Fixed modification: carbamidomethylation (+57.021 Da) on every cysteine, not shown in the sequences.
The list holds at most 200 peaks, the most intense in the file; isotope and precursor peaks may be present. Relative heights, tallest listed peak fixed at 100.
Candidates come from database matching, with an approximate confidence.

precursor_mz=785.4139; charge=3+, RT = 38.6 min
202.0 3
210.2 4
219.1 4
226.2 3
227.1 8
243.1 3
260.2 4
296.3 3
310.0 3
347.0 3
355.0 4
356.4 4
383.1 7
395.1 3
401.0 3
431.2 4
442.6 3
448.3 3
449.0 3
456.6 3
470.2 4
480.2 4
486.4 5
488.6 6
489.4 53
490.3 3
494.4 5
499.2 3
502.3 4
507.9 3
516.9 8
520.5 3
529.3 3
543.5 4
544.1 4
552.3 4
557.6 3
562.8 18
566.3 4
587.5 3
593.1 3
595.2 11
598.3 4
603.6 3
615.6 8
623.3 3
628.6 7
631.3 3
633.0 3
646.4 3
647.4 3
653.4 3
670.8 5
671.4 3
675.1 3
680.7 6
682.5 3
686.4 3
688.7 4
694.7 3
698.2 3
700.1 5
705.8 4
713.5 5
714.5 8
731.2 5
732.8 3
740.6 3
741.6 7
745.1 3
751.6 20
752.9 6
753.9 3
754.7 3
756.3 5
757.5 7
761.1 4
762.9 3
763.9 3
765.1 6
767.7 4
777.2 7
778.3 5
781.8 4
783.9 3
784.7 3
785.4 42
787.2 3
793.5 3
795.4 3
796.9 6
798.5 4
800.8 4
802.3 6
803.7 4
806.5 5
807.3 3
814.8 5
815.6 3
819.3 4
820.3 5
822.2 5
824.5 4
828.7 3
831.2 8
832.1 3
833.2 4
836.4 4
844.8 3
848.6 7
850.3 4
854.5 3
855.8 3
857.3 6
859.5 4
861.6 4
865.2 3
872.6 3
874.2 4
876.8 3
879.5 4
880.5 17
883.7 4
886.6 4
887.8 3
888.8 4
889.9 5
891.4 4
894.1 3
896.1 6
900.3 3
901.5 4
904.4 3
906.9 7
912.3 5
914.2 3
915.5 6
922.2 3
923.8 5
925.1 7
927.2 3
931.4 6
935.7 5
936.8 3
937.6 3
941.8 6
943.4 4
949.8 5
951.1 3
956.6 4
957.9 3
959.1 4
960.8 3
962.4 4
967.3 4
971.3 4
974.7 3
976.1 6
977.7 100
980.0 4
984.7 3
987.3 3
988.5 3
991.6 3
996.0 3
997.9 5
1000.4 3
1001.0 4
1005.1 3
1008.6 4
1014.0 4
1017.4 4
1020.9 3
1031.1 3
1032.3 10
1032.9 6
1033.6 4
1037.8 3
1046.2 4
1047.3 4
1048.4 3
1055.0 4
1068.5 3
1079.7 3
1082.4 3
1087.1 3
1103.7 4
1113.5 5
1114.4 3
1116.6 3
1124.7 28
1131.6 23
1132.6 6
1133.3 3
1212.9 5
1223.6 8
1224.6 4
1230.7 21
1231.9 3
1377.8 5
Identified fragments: y(9)+ at 977.7, y(9)++ at 489.4, y(10)+ at 1124.7, b(10)+ at 1131.6, b(11)+ at 1230.7, y(7)+ at 751.6, y(10)++ at 562.8, y(8)+ at 880.5, y(5)+ at 595.2, b(9)+ at 1032.3, b(9)++ at 516.9, b(11)++ or b(5)+ at 615.6, b(10)+ isotope at 1132.6, y(4)+ at 494.4, b(12)+ at 1377.8, b(4)+ at 486.4, b(2)+ at 260.2
ID: MKLIESNDTVVFPEGVTFTVK (0.99)
Modified residues: none
Formula: C107H172N24O33S
Theoretical neutral mass: 2353.2239 Da
Mass error: -1.7 ppm
Matched intensity: 31%
Bond coverage: 10 of 20
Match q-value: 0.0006
Protein match: Large ribosomal subunit protein uL6 (rpl-9, Q95Y90)

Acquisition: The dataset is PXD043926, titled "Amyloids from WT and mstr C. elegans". The specimen is from Caenorhabditis elegans. Peptides were produced with trypsin as the protease. Fragmentation: HCD; instrument: Orbitrap Fusion Lumos. Expect fragment mass errors of up to 0.5 m/z.